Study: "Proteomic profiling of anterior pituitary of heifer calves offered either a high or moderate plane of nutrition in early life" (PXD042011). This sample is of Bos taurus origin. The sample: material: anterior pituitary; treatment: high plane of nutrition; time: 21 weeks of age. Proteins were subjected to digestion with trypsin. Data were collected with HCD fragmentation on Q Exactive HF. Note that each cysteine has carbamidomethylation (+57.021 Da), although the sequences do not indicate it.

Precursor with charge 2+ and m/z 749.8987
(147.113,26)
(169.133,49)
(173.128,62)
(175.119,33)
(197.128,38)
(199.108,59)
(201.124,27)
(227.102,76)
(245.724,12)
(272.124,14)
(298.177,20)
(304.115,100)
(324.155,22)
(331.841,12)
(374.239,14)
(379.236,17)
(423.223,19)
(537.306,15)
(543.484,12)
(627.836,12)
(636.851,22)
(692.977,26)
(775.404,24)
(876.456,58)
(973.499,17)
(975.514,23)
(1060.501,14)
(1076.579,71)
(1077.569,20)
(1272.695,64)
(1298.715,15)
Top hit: PEPVTVTWNSGALK
Reliability: firm
PTMs: none
Chemical formula: C68H107N17O21
Precursor mass error: +0.1 ppm
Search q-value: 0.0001
Precursor neutral mass: 1497.783 Da
Assignments: 147.113 y1+ | 169.133 int. PV-CO | 173.128 int. VT-CO | 197.128 int. PV | 199.108 a2+ | 201.124 int. VT | 227.102 b2+ | 298.177 int. PVT | 324.155 b3+ | 423.223 b4+ | 636.851 y12++ | 775.404 y7+ | 876.456 y8+ | 1076.579 y10+ | 1272.695 y12+